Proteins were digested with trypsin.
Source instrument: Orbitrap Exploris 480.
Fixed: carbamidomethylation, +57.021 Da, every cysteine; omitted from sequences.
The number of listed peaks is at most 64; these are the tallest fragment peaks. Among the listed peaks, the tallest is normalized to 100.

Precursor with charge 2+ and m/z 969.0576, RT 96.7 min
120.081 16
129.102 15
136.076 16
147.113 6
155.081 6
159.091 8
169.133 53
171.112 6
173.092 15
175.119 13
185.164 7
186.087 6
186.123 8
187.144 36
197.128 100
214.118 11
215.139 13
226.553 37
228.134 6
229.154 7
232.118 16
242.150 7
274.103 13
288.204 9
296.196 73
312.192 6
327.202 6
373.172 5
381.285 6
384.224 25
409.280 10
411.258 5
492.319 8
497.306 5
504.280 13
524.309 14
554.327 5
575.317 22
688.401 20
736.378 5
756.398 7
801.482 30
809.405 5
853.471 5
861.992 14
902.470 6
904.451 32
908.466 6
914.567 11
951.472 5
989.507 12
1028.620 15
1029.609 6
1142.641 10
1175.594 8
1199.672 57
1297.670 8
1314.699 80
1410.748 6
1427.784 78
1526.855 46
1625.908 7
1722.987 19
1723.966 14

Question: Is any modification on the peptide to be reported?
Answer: No modifications to list.

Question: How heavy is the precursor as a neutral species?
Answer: In daltons, 1936.101, from (m/z − 1.00728) × 2.

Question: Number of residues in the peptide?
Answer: It contains 18 residues.

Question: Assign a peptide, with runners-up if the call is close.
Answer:
- TIPVVIDGNNILLASELR [near certain, 99%]

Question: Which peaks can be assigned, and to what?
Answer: 175.119 [y1] | 187.144 [a2] | 197.128 [b2-H2O] | 215.139 [b2] | 228.134 [internal NI] | 288.204 [y2] | 296.196 [internal PVV] | 312.192 [b3] | 409.280 [internal IPVV] | 411.258 [b4] | 492.319 [b5-H2O] | 504.280 [y4] | 524.309 [internal PVVID] | 575.317 [y5] | 688.401 [y6] | 801.482 [y7] | 853.471 [y16-NH3++] | 861.992 [y16++] | 914.567 [y8] | 1028.620 [y9] | 1142.641 [y10] | 1199.672 [y11] | 1297.670 [y12-NH3] | 1314.699 [y12] | 1410.748 [y13-NH3] | 1427.784 [y13] | 1526.855 [y14] | 1625.908 [y15] | 1722.987 [y16]

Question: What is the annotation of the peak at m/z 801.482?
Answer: The peak at m/z 801.482 is y7: the last 7 residues (LLASELR), charge 1+.